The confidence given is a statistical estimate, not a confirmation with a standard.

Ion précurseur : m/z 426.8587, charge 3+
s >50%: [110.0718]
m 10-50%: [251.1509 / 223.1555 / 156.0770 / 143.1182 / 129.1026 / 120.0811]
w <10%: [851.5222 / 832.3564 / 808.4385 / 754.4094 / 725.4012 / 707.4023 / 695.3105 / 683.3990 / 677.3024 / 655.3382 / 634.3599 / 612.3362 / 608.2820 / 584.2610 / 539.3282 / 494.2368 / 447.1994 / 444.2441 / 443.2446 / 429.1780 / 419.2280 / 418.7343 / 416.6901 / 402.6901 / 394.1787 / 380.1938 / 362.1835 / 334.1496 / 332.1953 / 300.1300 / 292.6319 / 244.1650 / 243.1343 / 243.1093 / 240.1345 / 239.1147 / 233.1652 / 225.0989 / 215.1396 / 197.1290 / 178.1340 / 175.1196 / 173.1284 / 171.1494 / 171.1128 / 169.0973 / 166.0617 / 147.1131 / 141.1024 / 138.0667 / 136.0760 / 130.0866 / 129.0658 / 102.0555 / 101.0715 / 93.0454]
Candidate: HLENNSHFGSH, probability 99%
Calculated mass: 1277.5537 Da
Mass error: +0.4 ppm
Matched intensity: 59%
Bond coverage: 9 of 10
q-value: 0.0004
Protein match: ATP-dependent RNA helicase A (Dhx9, O70133)
Species: Mus musculus
Specificity: one end was not made by the enzyme
Residues whose order the peaks leave open: H1-L2
Peak assignments: imm. E at 102.0555, imm. H at 110.0718, imm. F at 120.0811, y1-H2O at 138.0667, y1 at 156.0770, internal LE-CO at 215.1396, a2 at 223.1555, y2-H2O at 225.0989, y2 at 243.1093, internal LE at 243.1343, b2 at 251.1509, y5²⁺ at 292.6319, y3 at 300.1300, b3-H2O at 362.1835, b3 at 380.1938, b7²⁺ at 416.6901, y4 at 447.1994, b4 at 494.2368, y5 at 584.2610, b5 at 608.2820, b6-H2O at 677.3024, b6 at 695.3105

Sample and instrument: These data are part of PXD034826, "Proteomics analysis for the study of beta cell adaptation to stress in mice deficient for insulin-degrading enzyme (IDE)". Organism(s): Mus musculus. Conditions of this sample: strain: NOD; material: pancreatic islets. Protease: trypsin. Recorded on timsTOF. Peaks come from MaxQuant's processed lists, in which most multiply charged fragments are given as 1+.